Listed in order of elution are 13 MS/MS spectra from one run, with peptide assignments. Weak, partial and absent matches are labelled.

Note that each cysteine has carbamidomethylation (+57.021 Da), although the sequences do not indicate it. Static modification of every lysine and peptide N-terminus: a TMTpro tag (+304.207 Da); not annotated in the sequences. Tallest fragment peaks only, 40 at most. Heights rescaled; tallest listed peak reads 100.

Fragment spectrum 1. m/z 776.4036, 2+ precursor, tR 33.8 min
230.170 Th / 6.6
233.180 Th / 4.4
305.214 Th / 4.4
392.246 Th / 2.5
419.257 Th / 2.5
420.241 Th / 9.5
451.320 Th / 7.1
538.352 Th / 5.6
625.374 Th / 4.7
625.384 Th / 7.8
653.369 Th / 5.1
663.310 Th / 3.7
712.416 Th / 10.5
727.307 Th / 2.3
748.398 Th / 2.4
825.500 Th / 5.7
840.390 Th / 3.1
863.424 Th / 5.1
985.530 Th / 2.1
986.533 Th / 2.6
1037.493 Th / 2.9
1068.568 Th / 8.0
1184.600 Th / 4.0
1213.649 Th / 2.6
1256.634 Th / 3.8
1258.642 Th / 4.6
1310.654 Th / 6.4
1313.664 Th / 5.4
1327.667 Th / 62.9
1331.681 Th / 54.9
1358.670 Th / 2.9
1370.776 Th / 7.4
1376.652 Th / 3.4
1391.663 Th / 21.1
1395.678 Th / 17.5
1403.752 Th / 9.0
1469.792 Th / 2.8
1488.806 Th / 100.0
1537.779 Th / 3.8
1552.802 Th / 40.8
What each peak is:
  451.320 y1 +K
  538.352 y2 +S
  625.384 y3 +S
  712.416 y4 +S
  825.500 y5 +L
  985.530 y6 +C
  420.241 b1 +D
  727.307 b3 +M(ox)C
  840.390 b4 +L
  1068.568 y7-CH4SO
  663.310 b3-CH4SO
  863.424 b5-CH4SO
  1037.493 b7-CH4SO
  392.246 a1
  305.214 cleaved tag
  986.533 y6 13C
Peptide: DM(ox)CLSSSK
Chance of being right: 90%

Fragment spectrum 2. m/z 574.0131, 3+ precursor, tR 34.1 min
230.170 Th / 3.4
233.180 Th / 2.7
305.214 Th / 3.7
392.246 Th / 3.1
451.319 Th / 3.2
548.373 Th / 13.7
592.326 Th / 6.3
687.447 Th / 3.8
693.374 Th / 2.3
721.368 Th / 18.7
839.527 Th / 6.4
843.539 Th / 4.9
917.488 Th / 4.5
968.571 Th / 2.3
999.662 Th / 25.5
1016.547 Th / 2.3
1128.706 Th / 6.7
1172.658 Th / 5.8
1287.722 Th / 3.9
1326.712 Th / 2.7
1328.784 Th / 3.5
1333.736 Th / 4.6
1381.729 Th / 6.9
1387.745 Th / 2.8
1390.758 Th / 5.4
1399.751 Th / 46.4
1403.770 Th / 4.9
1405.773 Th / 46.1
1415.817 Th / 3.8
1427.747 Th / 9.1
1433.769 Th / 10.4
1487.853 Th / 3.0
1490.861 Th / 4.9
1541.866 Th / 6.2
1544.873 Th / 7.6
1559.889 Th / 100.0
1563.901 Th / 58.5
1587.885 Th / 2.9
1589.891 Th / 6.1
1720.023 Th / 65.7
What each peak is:
  451.319 y1 +K
  548.373 y2 +P
  999.662 y6
  1128.706 y7 +E
  1328.784 y9 +AE
  392.246 b1 +S
  592.326 b3 +AE
  721.368 b4 +E
  917.488 b6 +PV
  1172.658 b8 +VR
  687.447 y3-NH3
  693.374 a4
  1720.023 parent
  305.214 cleaved tag
Peptide: SAEEPVVRPK
Chance of being right: 99%

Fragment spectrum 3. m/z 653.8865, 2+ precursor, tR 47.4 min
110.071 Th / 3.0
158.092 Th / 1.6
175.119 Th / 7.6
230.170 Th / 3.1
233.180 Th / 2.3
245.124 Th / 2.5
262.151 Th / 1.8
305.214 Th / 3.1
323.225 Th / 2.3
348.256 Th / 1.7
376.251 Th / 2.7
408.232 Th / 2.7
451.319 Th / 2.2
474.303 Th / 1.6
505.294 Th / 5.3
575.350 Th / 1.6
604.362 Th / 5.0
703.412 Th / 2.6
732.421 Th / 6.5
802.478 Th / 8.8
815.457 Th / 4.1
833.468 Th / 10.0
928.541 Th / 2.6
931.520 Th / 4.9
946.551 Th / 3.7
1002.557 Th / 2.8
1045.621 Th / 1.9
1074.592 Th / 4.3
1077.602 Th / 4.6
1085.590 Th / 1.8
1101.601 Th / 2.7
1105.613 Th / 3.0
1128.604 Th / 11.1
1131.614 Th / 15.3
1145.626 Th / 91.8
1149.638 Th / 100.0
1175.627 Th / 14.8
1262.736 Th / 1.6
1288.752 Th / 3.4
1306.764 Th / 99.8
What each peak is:
  175.119 y1 +R
  262.151 y2 +S
  474.303 y4 +LV
  575.350 y5 +T
  703.412 y6 +Q
  802.478 y7 +V
  931.520 y8 +E
  376.251 b1 +A
  505.294 b2 +E
  604.362 b3 +V
  732.421 b4 +Q
  833.468 b5 +T
  946.551 b6 +L
  1045.621 b7 +V
  158.092 y1-NH3
  245.124 y2-NH3
  815.457 b5-H2O
  928.541 b6-H2O
  348.256 a1
  1306.764 parent
  305.214 cleaved tag
Peptide: AEVQTLVSR
Chance of being right: 99%

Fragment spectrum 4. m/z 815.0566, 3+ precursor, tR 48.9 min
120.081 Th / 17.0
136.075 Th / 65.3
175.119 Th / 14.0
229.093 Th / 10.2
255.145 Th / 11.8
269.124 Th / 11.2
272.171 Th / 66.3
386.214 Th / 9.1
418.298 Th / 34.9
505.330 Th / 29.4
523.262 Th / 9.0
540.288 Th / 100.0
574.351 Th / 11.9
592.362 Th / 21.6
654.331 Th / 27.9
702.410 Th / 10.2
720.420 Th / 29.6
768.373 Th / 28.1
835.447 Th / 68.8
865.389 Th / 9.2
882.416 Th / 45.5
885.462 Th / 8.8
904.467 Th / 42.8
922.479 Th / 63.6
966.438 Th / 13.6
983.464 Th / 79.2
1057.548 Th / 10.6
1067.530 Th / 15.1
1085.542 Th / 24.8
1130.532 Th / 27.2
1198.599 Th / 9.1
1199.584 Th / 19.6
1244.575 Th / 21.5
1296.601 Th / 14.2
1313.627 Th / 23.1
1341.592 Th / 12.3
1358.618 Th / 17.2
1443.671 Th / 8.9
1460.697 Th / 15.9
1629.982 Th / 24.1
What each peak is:
  175.119 y1 +R
  272.171 y2 +P
  386.214 y3 +N
  540.288 y5 +PG
  654.331 y6 +N
  768.373 y7 +N
  882.416 y8 +N
  983.464 y9 +T
  1130.532 y10 +F
  1244.575 y11 +N
  1358.618 y12 +N
  418.298 b1 +L
  505.330 b2 +S
  592.362 b3 +S
  720.420 b4 +Q
  835.447 b5 +D
  922.479 b6 +S
  1085.542 b7 +Y
  1199.584 b8 +N
  1313.627 b9 +N
  1460.697 b10 +F
  255.145 y2-NH3
  523.262 y5-NH3
  865.389 y8-NH3
  966.438 y9-NH3
  1341.592 y12-NH3
  574.351 b3-H2O
  702.410 b4-H2O
  904.467 b6-H2O
  1067.530 b7-H2O
  1296.601 b9-NH3
  1443.671 b10-NH3
  1057.548 a7
  229.093 int(NN)
  269.124 int(NPG)
  120.081 Imm-F
  136.075 Imm-Y
Peptide: LSSQDSYNNFTNNNPGNPR
Chance of being right: 99%

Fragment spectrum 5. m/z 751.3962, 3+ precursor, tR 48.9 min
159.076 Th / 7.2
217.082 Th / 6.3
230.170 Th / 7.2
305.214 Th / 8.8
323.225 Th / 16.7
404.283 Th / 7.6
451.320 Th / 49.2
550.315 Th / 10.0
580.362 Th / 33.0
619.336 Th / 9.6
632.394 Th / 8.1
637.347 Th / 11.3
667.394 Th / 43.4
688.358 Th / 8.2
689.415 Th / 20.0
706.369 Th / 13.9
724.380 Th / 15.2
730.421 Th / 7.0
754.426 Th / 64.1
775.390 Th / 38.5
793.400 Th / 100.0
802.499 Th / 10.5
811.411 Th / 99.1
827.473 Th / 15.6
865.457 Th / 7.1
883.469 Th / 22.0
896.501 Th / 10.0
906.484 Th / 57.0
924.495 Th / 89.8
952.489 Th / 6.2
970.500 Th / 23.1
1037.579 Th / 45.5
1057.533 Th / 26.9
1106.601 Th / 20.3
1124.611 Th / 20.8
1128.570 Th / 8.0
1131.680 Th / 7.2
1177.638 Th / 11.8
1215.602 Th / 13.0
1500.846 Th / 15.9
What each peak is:
  451.320 y1 +K
  580.362 y2 +E
  667.394 y3 +S
  754.426 y4 +S
  883.469 y5 +E
  970.500 y6 +S
  1057.533 y7 +S
  1128.570 y8 +A
  1215.602 y9 +S
  550.315 b3 +TGS
  637.347 b4 +S
  724.380 b5 +S
  811.411 b6 +S
  924.495 b7 +I
  1037.579 b8 +L
  1124.611 b9 +S
  865.457 y5-H2O
  952.489 y6-H2O
  619.336 b4-H2O
  706.369 b5-H2O
  793.400 b6-H2O
  906.484 b7-H2O
  1106.601 b9-H2O
  1177.638 b10-H2O
  896.501 a7
  159.076 int(SA)
  217.082 int(SE)
  305.214 cleaved tag
Peptide: TGSSSSILSASSESSEK
Chance of being right: 99%

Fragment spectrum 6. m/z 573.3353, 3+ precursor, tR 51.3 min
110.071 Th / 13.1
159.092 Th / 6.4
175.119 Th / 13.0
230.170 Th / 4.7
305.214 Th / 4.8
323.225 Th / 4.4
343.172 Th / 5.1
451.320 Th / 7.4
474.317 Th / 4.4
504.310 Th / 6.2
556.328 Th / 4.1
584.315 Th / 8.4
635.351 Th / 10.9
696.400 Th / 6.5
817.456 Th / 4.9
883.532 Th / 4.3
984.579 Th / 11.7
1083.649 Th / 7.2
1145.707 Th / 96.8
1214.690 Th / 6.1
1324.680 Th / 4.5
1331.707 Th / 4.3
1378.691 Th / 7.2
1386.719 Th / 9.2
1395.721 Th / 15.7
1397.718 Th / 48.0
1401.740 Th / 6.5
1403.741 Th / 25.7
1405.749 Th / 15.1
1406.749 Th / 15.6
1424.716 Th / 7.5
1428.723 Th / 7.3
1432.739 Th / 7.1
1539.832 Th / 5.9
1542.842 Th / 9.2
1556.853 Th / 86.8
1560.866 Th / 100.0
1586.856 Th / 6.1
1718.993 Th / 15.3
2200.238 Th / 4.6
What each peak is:
  451.320 y1 +K
  883.532 y5
  984.579 y6 +T
  817.456 b4-H2O
  305.214 cleaved tag
Peptide: LRCTFTSPK
Chance of being right: 75%

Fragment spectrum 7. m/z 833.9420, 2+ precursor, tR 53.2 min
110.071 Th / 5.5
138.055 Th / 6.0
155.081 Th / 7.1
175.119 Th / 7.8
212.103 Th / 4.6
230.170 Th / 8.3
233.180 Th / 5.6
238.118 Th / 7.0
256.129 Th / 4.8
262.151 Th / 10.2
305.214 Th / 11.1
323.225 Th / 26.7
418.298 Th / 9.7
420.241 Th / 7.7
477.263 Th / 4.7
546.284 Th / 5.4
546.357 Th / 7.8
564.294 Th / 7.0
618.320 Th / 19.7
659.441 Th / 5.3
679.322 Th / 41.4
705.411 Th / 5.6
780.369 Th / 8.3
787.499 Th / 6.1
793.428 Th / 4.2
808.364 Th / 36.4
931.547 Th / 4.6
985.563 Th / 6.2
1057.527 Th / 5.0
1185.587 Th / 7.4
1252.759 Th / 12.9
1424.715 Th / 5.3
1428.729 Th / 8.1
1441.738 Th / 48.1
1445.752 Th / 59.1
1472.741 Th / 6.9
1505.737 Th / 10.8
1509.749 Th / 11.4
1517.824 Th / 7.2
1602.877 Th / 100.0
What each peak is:
  175.119 y1 +R
  262.151 y2 +S
  618.320 y5 +NLE
  418.298 b1 +L
  546.357 b2 +Q
  659.441 b3 +L
  787.499 b4 +Q
  1057.527 y9-CH4SO
  1185.587 y10-CH4SO
  985.563 b6-CH4SO
  305.214 cleaved tag
Peptide: LQLQM(ox)DNLESR
Chance of being right: 90%

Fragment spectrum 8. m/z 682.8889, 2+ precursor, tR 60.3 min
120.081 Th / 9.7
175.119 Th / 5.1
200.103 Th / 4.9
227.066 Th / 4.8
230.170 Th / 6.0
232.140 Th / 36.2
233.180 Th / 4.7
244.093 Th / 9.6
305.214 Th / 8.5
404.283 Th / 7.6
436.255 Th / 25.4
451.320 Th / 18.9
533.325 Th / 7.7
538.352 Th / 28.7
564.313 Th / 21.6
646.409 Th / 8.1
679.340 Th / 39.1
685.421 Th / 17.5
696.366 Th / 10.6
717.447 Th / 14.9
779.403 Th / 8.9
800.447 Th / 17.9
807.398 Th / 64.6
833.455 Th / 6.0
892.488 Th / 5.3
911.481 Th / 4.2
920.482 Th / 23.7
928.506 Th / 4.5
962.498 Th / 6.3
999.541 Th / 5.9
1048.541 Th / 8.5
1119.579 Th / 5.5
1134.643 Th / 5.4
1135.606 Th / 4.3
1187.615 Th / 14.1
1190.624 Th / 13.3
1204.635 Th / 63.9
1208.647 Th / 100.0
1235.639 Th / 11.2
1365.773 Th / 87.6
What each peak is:
  175.119 y1 +R
  232.140 y2 +G
  404.283 b1 +V
  533.325 b2 +E
  646.409 b3 +L
  717.447 b4 +A
  305.214 cleaved tag
Peptide: VELALTSDGR
Chance of being right: 90%
Probable co-eluting peptide: MQDQLQAQDFSK (3+, m/z 683.03): y1 451.320, y2 538.352, b2 564.313, b3 679.340, y3 685.421, y4 800.447, b4 807.398, b5 920.482, y5 928.506, y6 999.541, b6 1048.541, b7 1119.579

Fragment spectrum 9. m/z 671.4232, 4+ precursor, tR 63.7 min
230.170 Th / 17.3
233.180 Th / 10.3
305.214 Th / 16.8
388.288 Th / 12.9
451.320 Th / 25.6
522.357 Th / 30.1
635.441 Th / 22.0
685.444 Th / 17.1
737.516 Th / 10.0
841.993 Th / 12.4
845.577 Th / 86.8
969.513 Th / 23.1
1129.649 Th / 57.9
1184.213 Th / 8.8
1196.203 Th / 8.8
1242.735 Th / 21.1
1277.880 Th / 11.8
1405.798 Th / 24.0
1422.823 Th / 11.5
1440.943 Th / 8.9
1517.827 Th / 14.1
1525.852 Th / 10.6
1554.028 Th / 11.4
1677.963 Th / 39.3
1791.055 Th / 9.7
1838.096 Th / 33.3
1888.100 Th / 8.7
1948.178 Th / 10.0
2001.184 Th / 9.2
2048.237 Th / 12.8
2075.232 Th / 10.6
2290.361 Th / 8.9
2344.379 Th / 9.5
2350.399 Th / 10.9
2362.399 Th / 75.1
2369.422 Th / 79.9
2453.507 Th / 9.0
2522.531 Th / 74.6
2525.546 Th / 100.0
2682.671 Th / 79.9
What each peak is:
  451.320 y1 +K
  522.357 y2 +A
  635.441 y3 +L
  845.577 y5 +PL
  1277.880 y6 +K
  1440.943 y7 +Y
  1554.028 y8 +I
  737.516 b1 +K
  1129.649 b4 +YND
  1242.735 b5 +I
  1405.798 b6 +Y
  1838.096 b7 +K
  2048.237 b9 +PL
  2682.671 parent
  305.214 cleaved tag
Peptide: KYNDIYKPLLAK
Chance of being right: 99%

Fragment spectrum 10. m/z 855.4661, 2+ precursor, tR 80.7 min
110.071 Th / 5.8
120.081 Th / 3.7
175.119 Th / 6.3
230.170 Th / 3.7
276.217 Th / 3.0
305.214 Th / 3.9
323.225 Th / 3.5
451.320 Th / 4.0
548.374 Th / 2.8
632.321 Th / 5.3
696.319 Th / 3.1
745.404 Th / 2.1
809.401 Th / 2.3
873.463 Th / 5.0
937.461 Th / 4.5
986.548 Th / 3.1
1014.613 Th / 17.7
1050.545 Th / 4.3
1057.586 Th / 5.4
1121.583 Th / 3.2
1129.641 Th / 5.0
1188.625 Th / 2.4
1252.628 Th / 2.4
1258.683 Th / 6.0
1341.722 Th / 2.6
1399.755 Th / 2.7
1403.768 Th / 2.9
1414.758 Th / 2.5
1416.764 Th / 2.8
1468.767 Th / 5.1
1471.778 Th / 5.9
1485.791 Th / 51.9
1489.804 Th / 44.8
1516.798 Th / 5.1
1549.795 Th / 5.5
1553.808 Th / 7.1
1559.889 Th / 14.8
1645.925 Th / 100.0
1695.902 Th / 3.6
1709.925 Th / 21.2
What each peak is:
  175.119 y1 +R
  1014.613 y9
  1129.641 y10 +D
  1258.683 y11 +E
  696.319 b3 +M(ox)ED
  809.401 b4 +I
  937.461 b5 +Q
  1050.545 b6 +L
  1121.583 b7 +A
  1252.628 b8 +M
  632.321 b3-CH4SO
  745.404 b4-CH4SO
  873.463 b5-CH4SO
  986.548 b6-CH4SO
  1057.586 b7-CH4SO
  1188.625 b8-CH4SO
  1709.925 parent
  305.214 cleaved tag
Peptide: M(ox)EDIQLAMVIAR
Chance of being right: 90%

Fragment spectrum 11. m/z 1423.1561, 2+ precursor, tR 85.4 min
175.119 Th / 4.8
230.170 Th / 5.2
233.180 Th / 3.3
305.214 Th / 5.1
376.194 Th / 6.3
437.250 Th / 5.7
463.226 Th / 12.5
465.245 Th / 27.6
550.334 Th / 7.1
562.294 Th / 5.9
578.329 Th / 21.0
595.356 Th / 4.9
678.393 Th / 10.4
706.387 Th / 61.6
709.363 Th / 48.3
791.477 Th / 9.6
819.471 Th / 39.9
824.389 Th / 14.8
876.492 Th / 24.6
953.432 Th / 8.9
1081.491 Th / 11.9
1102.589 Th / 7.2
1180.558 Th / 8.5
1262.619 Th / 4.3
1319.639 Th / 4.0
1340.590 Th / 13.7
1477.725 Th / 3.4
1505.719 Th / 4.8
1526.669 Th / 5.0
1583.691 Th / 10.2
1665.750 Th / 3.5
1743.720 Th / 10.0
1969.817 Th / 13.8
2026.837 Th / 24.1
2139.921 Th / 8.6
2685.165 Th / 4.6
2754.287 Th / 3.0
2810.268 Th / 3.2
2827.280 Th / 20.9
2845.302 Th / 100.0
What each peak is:
  175.119 y1 +R
  376.194 y4 +GGS
  463.226 y5 +S
  562.294 y6 +V
  709.363 y7 +F
  824.389 y8 +D
  953.432 y9 +E
  1081.491 y10 +Q
  1180.558 y11 +V
  1340.590 y12 +C
  1526.669 y13 +W
  1583.691 y14 +G
  1743.720 y15 +C
  1969.817 y17 +PE
  2026.837 y18 +G
  2139.921 y19 +L
  465.245 b1 +C
  578.329 b2 +L
  706.387 b3 +Q
  819.471 b4 +L
  876.492 b5 +G
  1102.589 b7 +PE
  1262.619 b8 +C
  1319.639 b9 +G
  1505.719 b10 +W
  1665.750 b11 +C
  437.250 a1
  550.334 a2
  678.393 a3
  791.477 a4
  1477.725 a10
  2845.302 parent
  305.214 cleaved tag
Peptide: CLQLGPECGWCVQEDFVSGGSR
Chance of being right: 99%

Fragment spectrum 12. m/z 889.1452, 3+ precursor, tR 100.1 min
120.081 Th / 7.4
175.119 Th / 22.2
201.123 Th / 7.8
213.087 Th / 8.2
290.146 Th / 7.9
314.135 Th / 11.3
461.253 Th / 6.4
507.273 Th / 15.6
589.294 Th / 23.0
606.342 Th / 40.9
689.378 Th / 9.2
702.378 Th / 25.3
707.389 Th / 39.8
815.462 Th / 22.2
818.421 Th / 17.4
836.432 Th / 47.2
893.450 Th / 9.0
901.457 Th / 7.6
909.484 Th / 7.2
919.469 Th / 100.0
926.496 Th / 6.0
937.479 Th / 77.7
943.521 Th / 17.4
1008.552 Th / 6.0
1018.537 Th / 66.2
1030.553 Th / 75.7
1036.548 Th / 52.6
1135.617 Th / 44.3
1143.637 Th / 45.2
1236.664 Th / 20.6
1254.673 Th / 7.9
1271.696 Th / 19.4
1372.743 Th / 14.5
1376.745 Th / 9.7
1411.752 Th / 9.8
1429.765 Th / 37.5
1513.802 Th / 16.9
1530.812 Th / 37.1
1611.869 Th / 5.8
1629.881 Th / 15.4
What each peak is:
  175.119 y1 +R
  290.146 y2 +D
  589.294 y5 +EGL
  702.378 y6 +I
  815.462 y7 +L
  943.521 y8 +Q
  1030.553 y9 +S
  1143.637 y10 +L
  1271.696 y11 +Q
  1372.743 y12 +T
  1429.765 y13 +G
  1530.812 y14 +T
  1629.881 y15 +V
  507.273 b2 +SD
  606.342 b3 +V
  707.389 b4 +T
  836.432 b5 +E
  937.479 b6 +T
  1036.548 b7 +V
  1135.617 b8 +V
  1236.664 b9 +T
  926.496 y8-NH3
  1254.673 y11-NH3
  1411.752 y13-H2O
  1611.869 y15-H2O
  689.378 b4-H2O
  818.421 b5-H2O
  919.469 b6-H2O
  1018.537 b7-H2O
  909.484 a6
  1008.552 a7
  201.123 int(VT)
Peptide: SDVTETVVTGTQLSQLIEGLDR
Chance of being right: 99%

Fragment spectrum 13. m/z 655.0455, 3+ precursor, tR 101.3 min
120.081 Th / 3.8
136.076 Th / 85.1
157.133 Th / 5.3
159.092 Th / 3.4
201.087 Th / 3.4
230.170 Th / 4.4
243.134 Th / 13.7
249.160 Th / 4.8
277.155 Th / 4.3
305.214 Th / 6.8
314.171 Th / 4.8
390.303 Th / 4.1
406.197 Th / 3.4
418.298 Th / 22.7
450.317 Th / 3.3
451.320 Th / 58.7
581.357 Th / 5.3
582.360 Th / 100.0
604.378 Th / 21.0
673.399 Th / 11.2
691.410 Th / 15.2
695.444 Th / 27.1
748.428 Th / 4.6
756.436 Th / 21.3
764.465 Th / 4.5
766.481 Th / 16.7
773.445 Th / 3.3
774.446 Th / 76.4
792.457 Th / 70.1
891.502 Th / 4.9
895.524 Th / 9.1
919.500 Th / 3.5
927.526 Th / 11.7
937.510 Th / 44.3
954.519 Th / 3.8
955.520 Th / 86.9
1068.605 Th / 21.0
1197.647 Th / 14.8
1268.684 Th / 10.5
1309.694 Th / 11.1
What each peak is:
  451.320 y1 +K
  582.360 y2 +M
  695.444 y3 +I
  766.481 y4 +A
  895.524 y5 +E
  418.298 b1 +I
  604.378 b2 +W
  691.410 b3 +S
  792.457 b4 +T
  955.520 b5 +Y
  1068.605 b6 +L
  1197.647 b7 +E
  1268.684 b8 +A
  673.399 b3-H2O
  774.446 b4-H2O
  937.510 b5-H2O
  390.303 a1
  764.465 a4
  927.526 a5
  201.087 int(EA)
  243.134 int(LE)
  249.160 int(YL-CO)
  277.155 int(YL)
  314.171 int(LEA)
  406.197 int(YLE)
  136.076 Imm-Y
  159.092 Imm-W
  305.214 cleaved tag
Peptide: IWSTYLEAIMK
Chance of being right: 99%

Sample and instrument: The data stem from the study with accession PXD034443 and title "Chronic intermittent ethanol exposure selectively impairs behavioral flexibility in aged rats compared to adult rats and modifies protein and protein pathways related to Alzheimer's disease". Biological source: Rattus norvegicus. Sample conditions: material: hippocampus; time: aged (70 weeks old at start); tmt mix: ethanol gavage and water gavage rats; fraction: 23. Protein digestion was performed with trypsin. The spectra were recorded on Q Exactive HF.